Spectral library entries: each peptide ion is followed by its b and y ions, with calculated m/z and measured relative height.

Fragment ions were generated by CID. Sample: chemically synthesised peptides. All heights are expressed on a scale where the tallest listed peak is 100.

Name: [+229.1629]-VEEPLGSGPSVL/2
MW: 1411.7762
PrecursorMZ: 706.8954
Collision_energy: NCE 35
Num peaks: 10
415.26 18 y4
472.28 36 y5
559.31 18 y6
587.32 36 b3
616.33 55 y7
797.46 100 b5
826.47 18 y9
854.48 27 b6
941.51 64 b7
998.54 45 b8

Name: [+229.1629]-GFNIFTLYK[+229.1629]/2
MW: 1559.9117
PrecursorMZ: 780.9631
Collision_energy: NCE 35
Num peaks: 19
287.19 14 b1
376.28 49 y1
377.24 5 y4^2
434.26 22 b2
507.32 3 y6^2
539.34 79 y2
548.30 84 b3
637.87 2 y8^2
652.42 40 y3
661.39 63 b4
753.47 54 y4
808.46 44 b5
900.54 100 y5
909.50 43 b6
1013.62 21 y6
1022.59 42 b7
1127.67 24 y7
1185.65 37 b8
1274.73 11 y8

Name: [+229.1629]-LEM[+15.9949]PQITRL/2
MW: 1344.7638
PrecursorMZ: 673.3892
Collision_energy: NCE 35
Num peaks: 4
343.25 100 b1
472.30 50 b2
607.84 100 b8^2
1003.52 100 y8

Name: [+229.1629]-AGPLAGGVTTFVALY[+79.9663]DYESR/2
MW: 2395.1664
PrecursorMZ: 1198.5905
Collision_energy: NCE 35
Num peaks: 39
358.23 7 b2
391.19 6 y3
455.28 6 b3
554.26 50 y4
568.37 37 b4
639.40 38 b5
669.28 11 y5
671.79 9 y10^2
696.42 21 b6
722.31 9 y11^2
753.45 83 b7
772.84 13 y12^2
822.37 2 y13^2
850.88 9 y14^2
852.51 47 b8
879.39 24 y15^2
912.31 38 y6
914.91 4 y16^2
953.56 47 b9
971.45 9 y17^2
1019.98 30 y18^2
1025.40 38 y7
1048.49 22 y19^2
1054.61 55 b10
1096.43 100 y8
1201.68 8 b11
1300.75 90 b12
1342.57 35 y10
1371.78 41 b13
1443.62 34 y11
1484.87 25 b14
1544.67 59 y12
1643.74 6 y13
1700.76 15 y14
1727.90 11 b15
1757.78 51 y15
1828.82 13 y16
1842.92 32 b16
1941.90 4 y17

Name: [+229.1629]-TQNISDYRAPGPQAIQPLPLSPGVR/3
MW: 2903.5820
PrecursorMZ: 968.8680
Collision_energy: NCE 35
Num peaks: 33
428.26 1 y4
573.32 2 b3
604.32 3 b8^2
639.84 2 b9^2
686.40 2 b4
725.43 3 y7
813.97 3 y16^2
829.43 3 b13^2
864.95 4 b14^2
888.46 41 b6
921.49 6 b15^2
927.54 3 y18^2
935.57 12 y9
985.52 9 b16^2
1009.07 100 y19^2
1034.04 1 b17^2
1063.63 2 y10
1066.58 1 y20^2
1090.59 5 b18^2
1110.10 5 y21^2
1166.64 2 y22^2
1176.71 1 y11
1195.66 2 b20^2
1207.63 1 b8
1223.66 2 y23^2
1239.17 3 b21^2
1278.66 2 b9
1287.70 3 b22^2
1316.21 1 b23^2
1365.74 2 b24^2
1375.81 7 y13
1626.93 2 y16
1697.97 1 y17

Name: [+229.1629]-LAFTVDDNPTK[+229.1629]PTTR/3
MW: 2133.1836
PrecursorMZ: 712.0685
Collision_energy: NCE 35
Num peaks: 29
343.25 15 b1
377.21 5 y3
414.29 15 b2
416.27 12 y5^2
466.79 12 y6^2
474.27 27 y4
515.32 34 y7^2
561.36 15 b3
572.34 5 y8^2
629.85 73 y9^2
662.41 17 b4
687.36 15 y10^2
736.90 5 y11^2
761.48 10 b5
787.42 10 y12^2
830.97 20 b11^2
831.52 24 y5
860.96 10 y13^2
876.50 51 b6
879.50 5 b12^2
896.48 34 y14^2
930.02 2 b13^2
932.57 5 y6
980.54 22 b14^2
991.53 100 b7
1029.63 7 y7
1105.57 10 b8
1258.70 2 y9
1303.67 2 b10

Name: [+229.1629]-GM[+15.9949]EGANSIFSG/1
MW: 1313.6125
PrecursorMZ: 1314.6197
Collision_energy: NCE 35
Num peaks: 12
434.23 1 b2
563.27 16 b3
620.29 10 b4
691.33 22 b5
695.34 1 y7
805.37 32 b6
881.40 1 y9
892.40 51 b7
1005.49 100 b8
1028.44 6 y10
1152.56 93 b9
1239.59 52 b10